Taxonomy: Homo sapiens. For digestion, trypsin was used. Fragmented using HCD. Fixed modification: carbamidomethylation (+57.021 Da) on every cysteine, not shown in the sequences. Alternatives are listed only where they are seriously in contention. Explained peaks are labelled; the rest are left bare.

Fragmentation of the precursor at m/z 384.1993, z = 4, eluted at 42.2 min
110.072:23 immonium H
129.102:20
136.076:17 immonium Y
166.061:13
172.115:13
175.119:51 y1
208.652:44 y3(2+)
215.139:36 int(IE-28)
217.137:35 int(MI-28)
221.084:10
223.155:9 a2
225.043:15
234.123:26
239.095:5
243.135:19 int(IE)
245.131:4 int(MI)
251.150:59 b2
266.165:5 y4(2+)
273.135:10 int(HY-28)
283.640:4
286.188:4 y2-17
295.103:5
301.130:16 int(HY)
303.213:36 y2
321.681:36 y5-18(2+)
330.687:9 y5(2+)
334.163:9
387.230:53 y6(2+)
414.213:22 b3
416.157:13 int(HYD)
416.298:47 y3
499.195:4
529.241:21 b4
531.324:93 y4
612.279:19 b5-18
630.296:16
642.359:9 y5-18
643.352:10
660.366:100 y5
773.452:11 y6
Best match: IHYDTMIEN(deam)LKR
Est. probability: 99%
Error: +1.5 ppm; Intensity explained: 84%; Cleavages seen: 9 of 11; Source protein: LIM/homeobox protein Lhx6 (LHX6, Q9UPM6)